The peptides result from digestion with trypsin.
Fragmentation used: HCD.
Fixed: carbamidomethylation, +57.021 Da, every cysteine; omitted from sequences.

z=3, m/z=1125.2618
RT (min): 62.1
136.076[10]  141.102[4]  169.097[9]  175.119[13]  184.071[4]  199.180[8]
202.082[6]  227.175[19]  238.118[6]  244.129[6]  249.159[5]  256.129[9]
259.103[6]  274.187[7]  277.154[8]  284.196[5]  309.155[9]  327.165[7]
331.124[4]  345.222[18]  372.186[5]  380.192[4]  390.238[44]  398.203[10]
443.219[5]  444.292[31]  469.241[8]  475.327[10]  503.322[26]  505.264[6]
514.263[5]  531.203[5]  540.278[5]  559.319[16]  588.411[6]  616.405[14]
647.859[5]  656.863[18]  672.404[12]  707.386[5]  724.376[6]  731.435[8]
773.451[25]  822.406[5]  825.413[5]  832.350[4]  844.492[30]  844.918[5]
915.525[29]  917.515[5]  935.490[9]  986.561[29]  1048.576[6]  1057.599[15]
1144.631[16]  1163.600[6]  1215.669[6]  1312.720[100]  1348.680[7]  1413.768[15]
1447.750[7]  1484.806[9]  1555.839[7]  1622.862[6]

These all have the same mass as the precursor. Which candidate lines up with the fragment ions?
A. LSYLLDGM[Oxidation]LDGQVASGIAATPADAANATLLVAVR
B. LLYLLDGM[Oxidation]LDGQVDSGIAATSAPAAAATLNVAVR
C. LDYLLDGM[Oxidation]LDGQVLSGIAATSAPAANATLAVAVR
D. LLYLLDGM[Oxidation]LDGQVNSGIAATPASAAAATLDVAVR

Answer: D

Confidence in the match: confident
Peaks accounted for: 175.119 y(1)+ | 274.187 y(2)+ | 345.222 y(3)+ | 444.292 y(4)+ | 559.319 y(5)+ | 672.404 y(6)+ | 773.451 y(7)+ | 844.492 y(8)+ | 915.525 y(9)+ | 986.561 y(10)+ | 1057.599 y(11)+ | 1144.631 y(12)+ | 1215.669 y(13)+ | 1312.720 y(14)+ | 656.863 y(14)++ | 1413.768 y(15)+ | 707.386 y(15)++ | 1484.806 y(16)+ | 1555.839 y(17)+ | 227.175 b(2)+ | 390.238 b(3)+ | 503.322 b(4)+ | 616.405 b(5)+ | 731.435 b(6)+ | 935.490 b(8)+ | 1048.576 b(9)+ | 1163.600 b(10)+ | 1348.680 b(12)+ | 1447.750 b(13)+ | 647.859 y(14)-H2O++ | 199.180 a(2)+ | 475.327 a(4)+ | 588.411 a(5)+ | 141.102 int PA-CO | 169.097 int PA | 184.071 int NS-H2O | 202.082 int NS | 238.118 int PAS-H2O | 244.129 int AAT | 249.159 int LY-CO | 256.129 int PAS | 259.103 int NSG | 277.154 int LY | 327.165 int PASA | 372.186 int NSGI | 398.203 int PASAA | 469.241 int PASAAA | 505.264 int YLLD | 136.076 imm. Y